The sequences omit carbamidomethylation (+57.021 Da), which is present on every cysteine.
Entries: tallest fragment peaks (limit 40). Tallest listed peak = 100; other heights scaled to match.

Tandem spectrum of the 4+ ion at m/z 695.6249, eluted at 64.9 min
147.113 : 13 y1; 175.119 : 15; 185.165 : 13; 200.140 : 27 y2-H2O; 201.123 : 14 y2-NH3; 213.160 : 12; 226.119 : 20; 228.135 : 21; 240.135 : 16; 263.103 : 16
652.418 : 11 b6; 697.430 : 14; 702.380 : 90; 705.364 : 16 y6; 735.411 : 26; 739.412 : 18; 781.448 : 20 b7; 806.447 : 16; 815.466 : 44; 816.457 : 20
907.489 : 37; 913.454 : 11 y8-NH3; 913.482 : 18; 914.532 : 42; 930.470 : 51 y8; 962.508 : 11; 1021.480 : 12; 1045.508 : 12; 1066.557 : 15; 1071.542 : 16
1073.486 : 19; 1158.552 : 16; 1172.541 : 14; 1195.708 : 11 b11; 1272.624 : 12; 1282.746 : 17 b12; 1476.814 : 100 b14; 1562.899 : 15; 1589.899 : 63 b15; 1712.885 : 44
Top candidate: RPVVSLESTIISHGLPYPQNIEMAK (fairly confident)
Chemical formula: C124H203N33O37S
Monoisotopic mass: 2778.4738 Da
Error: -1.2 ppm
Explained intensity: 36%
Bonds covered: 9 of 24
Precursor neutral mass: 2778.470 Da
Another precursor seems to contribute: NLEESGEKDAVVIGELVER (3+, m/z 696.03): y1 175.119, b2 228.135, y6 702.380, y7 815.466, y8 914.532, b11 1172.541

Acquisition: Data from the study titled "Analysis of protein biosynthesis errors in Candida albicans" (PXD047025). Sample from Candida albicans. Experimental condition: strain: T0; genotype: wild type; material: cells; medium: YPD; time: exponential phase (OD 1.0-1.5). The protease here was trypsin. Recorded on Q Exactive.